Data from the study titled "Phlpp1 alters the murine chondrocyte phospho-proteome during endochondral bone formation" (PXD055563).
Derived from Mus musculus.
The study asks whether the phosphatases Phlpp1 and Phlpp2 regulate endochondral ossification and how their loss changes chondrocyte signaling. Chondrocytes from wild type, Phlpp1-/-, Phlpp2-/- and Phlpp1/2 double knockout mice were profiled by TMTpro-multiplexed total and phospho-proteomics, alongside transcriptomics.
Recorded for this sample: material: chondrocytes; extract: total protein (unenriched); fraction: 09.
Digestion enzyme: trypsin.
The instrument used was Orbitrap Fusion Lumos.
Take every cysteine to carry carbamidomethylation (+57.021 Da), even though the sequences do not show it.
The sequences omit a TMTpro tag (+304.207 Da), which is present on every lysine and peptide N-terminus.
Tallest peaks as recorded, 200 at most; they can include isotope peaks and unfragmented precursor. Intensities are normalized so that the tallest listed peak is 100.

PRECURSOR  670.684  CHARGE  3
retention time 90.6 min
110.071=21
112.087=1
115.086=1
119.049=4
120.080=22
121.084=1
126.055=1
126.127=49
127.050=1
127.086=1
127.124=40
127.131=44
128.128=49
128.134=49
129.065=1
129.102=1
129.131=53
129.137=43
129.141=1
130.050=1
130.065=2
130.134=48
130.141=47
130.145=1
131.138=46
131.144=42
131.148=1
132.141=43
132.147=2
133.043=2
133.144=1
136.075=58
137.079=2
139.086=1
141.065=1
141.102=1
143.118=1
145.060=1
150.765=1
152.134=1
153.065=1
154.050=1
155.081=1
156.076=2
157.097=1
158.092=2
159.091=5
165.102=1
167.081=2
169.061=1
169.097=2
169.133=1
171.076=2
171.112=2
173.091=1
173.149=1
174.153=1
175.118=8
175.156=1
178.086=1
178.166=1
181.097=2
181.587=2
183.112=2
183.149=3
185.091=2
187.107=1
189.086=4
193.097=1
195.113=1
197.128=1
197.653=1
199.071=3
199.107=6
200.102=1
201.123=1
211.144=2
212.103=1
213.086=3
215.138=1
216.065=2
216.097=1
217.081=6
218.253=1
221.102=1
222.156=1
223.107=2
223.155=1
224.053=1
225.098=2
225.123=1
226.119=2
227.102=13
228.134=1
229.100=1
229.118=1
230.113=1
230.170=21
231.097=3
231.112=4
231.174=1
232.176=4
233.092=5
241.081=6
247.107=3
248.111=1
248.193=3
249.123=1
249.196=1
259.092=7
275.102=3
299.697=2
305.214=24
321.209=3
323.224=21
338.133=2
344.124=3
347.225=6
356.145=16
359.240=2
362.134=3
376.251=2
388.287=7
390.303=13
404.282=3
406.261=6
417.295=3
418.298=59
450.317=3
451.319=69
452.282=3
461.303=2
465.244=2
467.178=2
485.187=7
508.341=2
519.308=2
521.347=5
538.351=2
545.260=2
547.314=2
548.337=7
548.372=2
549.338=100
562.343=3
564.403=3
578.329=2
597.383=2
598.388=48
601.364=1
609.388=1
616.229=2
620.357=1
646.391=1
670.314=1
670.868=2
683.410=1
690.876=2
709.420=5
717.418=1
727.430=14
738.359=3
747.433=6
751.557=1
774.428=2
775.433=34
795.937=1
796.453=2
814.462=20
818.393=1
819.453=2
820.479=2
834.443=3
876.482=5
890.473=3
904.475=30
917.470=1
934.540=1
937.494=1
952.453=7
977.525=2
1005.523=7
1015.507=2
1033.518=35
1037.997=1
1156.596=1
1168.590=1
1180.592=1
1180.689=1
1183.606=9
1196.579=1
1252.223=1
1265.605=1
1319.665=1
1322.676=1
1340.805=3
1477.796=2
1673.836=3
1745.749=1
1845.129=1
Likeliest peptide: IMPEEEYSEFK
Estimated confidence: secure, 99%
Mods: only the fixed ones | Formula: C79[13C]14H142N14[15N]4O28S | Matched intensity: 78% | Organism: Mus musculus | Measured neutral mass: 2009.030 Da
Identified fragments:
* 120.08 = imm. F
* 121.08 = imm. F iso1
* 126.13 = tag reporter
* 127.12 = tag reporter
* 127.13 = tag reporter
* 128.13 = tag reporter
* 128.13 = tag reporter
* 129.13 = tag reporter
* 129.14 = tag reporter
* 129.14 = tag reporter
* 130.13 = tag reporter
* 130.14 = tag reporter
* 130.15 = tag reporter
* 131.14 = tag reporter
* 131.14 = tag reporter
* 131.15 = tag reporter
* 132.14 = tag reporter
* 132.15 = tag reporter
* 133.14 = tag reporter
* 136.08 = imm. Y
* 137.08 = imm. Y iso1
* 189.09 = int SE-CO
* 199.07 = int SE-H2O
* 199.11 = int PE-CO
* 217.08 = int SE
* 227.10 = int PE
* 229.10 = int MP
* 231.10 = int EE-CO
* 241.08 = int EE-H2O
* 259.09 = int EE
* 299.70 = y2²⁺
* 305.21 = cleaved tag
* 338.13 = int PEE-H2O
* 356.15 = int PEE
* 390.30 = a1
* 418.30 = b1
* 451.32 = y1
* 485.19 = int PEEE
* 521.35 = a2
* 549.34 = b2
* 598.39 = y2
* 646.39 = b3
* 709.42 = y3-H2O
* 727.43 = y3
* 775.43 = b4
* 796.45 = y4-H2O
* 814.46 = y4
* 876.48 = a5
* 904.48 = b5
* 977.53 = y5
* 1005.52 = prec²⁺
* 1015.51 = b6-H2O
* 1033.52 = b6
* 1168.59 = a7
* 1196.58 = b7
* 1265.61 = b8-H2O